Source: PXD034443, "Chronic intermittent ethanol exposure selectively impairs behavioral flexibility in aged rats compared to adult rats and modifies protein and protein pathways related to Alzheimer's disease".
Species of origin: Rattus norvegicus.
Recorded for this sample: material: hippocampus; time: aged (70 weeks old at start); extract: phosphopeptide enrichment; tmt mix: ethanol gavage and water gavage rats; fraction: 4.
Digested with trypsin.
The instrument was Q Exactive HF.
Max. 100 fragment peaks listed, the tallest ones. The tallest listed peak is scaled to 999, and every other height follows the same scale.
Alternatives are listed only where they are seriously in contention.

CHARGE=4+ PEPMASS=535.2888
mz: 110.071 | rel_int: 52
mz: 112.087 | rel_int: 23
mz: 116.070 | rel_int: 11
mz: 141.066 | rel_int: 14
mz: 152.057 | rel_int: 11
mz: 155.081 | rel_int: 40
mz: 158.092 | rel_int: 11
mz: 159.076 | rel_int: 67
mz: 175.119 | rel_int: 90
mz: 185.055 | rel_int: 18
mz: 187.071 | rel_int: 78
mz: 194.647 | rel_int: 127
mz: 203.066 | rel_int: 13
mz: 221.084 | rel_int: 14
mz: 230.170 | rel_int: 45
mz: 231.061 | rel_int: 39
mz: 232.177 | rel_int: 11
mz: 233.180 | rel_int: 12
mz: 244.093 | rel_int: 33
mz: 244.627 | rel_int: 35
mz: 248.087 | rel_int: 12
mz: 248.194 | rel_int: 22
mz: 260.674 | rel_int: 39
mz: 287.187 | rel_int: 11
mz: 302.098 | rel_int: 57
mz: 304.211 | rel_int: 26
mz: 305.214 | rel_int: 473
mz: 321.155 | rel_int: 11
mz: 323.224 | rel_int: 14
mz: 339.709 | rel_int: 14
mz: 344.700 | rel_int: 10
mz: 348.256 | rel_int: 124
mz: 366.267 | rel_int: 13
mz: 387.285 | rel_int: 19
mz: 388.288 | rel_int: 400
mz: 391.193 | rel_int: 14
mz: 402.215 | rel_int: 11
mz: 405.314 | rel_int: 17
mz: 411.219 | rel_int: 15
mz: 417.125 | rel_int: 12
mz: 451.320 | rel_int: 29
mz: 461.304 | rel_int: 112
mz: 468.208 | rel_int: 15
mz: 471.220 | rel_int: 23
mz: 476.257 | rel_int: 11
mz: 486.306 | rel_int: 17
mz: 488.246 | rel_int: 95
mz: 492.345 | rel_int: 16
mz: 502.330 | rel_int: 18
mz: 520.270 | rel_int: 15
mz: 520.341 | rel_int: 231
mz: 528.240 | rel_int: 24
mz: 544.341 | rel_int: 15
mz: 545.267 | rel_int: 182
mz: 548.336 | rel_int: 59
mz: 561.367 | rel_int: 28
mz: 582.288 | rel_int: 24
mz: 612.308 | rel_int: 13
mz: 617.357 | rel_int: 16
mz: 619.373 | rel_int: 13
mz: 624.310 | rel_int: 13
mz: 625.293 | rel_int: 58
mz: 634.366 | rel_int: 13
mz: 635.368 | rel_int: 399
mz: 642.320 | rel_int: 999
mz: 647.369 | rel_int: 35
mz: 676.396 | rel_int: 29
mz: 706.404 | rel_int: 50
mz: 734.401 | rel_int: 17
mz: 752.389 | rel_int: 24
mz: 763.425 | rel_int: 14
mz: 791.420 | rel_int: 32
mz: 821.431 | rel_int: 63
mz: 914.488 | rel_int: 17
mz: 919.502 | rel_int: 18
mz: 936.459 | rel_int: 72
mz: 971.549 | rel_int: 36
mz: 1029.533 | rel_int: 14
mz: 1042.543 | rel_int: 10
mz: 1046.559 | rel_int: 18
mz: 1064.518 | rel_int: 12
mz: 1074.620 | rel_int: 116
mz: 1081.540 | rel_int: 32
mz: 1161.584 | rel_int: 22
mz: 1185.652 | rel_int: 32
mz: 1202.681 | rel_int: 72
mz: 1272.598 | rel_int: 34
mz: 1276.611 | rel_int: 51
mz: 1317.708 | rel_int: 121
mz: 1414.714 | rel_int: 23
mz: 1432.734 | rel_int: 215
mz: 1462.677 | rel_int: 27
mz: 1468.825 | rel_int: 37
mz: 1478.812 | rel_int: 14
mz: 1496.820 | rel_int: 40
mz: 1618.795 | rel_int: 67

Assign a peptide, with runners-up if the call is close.
1) SK(tmtpro)DADDQK(tmtpro)PGPSER, probability 99%

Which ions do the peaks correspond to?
[(112.087, "immonium R-NH3"), (155.081, "PG internal"), (158.092, "y1-NH3"), (159.076, "DA-CO internal"), (175.119, "y1"), (187.071, "DA internal"), (203.066, "DD-CO internal"), (231.061, "DD internal"), (244.093, "DQ internal"), (244.627, "y4^2+"), (260.674, "b2^2+"), (302.098, "DAD internal"), (305.214, "tag ion"), (344.700, "b4-H2O^2+"), (391.193, "y3"), (402.215, "b5-H2O^2+"), (411.219, "b5^2+"), (417.125, "DADD internal"), (468.208, "PGPSE internal"), (471.220, "y4-NH3"), (488.246, "y4"), (492.345, "a2"), (502.330, "b2-H2O"), (520.341, "b2"), (528.240, "y5-NH3"), (545.267, "y5"), (548.336, "K(tmtpro)D internal"), (561.367, "QK(tmtpro) internal"), (617.357, "b3-H2O"), (619.373, "K(tmtpro)DA internal"), (624.310, "y6-H2O"), (625.293, "y6-NH3"), (635.368, "b3"), (642.320, "y6"), (676.396, "DQK(tmtpro) internal"), (706.404, "b4"), (734.401, "K(tmtpro)DAD internal"), (752.389, "y11^2+"), (791.420, "DDQK(tmtpro) internal"), (821.431, "b5"), (936.459, "b6"), (1064.518, "b7"), (1074.620, "y7"), (1185.652, "y8-NH3"), (1202.681, "y8"), (1317.708, "y9"), (1414.714, "y10-H2O"), (1432.734, "y10"), (1468.825, "a8"), (1478.812, "b8-H2O"), (1496.820, "b8"), (1618.795, "y12")]

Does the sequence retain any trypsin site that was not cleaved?
The enzyme failed to cut after K2, giving a count of 1.

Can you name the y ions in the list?
y1, y3, y4, y5, y6, y7, y8, y9, y10, y11 and y12.